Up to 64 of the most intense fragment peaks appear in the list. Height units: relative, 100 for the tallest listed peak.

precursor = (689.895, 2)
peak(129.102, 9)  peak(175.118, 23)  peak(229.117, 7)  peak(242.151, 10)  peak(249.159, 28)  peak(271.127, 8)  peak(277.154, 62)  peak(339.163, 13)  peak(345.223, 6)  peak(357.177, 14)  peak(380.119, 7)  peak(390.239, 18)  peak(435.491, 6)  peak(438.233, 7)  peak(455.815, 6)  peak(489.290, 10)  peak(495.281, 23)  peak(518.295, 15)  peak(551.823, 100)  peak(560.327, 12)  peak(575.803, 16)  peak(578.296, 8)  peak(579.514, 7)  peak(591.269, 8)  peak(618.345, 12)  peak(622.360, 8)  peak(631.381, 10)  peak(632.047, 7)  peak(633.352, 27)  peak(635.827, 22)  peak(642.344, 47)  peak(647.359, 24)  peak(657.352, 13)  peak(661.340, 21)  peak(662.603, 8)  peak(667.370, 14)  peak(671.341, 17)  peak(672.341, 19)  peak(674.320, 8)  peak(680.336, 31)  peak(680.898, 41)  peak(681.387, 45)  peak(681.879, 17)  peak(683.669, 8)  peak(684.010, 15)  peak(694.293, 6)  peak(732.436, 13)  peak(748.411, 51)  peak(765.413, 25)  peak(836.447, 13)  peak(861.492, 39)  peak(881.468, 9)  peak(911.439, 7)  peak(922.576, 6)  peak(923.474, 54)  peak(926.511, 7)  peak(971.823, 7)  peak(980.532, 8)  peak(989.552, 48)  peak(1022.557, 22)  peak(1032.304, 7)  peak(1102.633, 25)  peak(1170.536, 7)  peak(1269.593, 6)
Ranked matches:
- IYIQLTSAWKR (firm, 99%)
Chemical formula: C65H103N17O16; Monoisotopic mass: 1377.7769 Da; Intensity explained: 52%; Order not fixed by the main ion series: W9-K10
Explained peaks: 175.118 y1; 489.290 y3; 560.327 y4; 647.359 y5; 748.411 y6; 861.492 y7; 989.552 y8; 495.281 y8++; 1102.633 y9; 551.823 y9++; 633.352 y10++; 277.154 b2; 390.239 b3; 518.295 b4; 631.381 b5; 732.436 b6; 249.159 a2; 680.898 prec-H2O++; 681.387 prec-NH3++; 242.151 internal-IQ

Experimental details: Fragmentation type: HCD. The sample consists of synthetic peptides.